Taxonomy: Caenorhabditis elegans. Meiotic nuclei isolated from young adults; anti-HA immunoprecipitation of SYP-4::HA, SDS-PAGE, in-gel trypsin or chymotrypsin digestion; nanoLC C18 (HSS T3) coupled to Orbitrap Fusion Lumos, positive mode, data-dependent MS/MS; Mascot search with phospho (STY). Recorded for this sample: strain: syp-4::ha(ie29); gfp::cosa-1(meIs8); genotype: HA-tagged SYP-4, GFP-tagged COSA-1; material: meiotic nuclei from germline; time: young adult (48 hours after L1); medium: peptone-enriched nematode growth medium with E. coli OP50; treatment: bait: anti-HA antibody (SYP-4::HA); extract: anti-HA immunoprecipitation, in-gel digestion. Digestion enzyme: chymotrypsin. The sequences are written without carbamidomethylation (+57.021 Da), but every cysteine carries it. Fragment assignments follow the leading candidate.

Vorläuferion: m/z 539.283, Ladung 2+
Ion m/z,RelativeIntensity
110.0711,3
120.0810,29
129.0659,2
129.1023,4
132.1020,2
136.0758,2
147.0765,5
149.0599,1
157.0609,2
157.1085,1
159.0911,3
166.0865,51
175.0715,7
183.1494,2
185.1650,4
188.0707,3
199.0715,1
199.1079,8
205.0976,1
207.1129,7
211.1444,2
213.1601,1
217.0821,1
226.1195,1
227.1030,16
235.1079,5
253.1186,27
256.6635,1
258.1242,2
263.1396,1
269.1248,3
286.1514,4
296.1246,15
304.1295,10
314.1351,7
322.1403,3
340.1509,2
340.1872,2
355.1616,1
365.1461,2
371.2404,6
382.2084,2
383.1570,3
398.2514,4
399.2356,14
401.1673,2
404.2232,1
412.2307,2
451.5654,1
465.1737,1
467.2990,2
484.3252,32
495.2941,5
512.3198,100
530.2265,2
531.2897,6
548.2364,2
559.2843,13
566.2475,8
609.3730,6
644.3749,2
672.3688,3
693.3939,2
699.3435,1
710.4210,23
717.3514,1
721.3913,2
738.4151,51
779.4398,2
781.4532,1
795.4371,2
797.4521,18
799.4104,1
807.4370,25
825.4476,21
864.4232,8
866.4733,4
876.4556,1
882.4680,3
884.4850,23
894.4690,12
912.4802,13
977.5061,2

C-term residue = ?
F, phenylalanine.

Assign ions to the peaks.
mz,ion
166.0865,y1 +F
253.1186,y2 +S
340.1509,y3 +S
566.2475,y5 +PE
286.1514,b2 +RE
399.2356,b3 +I
512.3198,b4 +L
256.6635,b4++
609.3730,b5 +P
738.4151,b6 +E
825.4476,b7 +S
912.4802,b8 +S
235.1079,y2-H2O
322.1403,y3-H2O
548.2364,y5-H2O
269.1248,b2-NH3
382.2084,b3-NH3
495.2941,b4-NH3
721.3913,b6-NH3
807.4370,b7-H2O
404.2232,b7-H2O++
894.4690,b8-H2O
371.2404,a3
484.3252,a4
710.4210,a6
797.4521,a7
884.4850,a8
147.0765,internal SS-CO
157.0609,internal SS-H2O
175.0715,internal SS
183.1494,internal LP-CO
199.0715,internal ES-H2O
199.1079,internal PE-CO
211.1444,internal LP
217.0821,internal ES
227.1030,internal PE
296.1246,internal PES-H2O
314.1351,internal PES
340.1872,internal LPE
401.1673,internal PESS
120.0810,immonium F

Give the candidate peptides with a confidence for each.
1) REILPESSF: 99%

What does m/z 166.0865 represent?
m/z 166.0865 is y1: the last residue (F), charge 1+.

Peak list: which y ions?
y1, y2, y3 and y5.

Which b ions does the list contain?
b2, b3, b4, b5, b6, b7 and b8.

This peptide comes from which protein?
UDP-glucuronosyltransferase (ugt-23, Q93242), residues 241 to 249.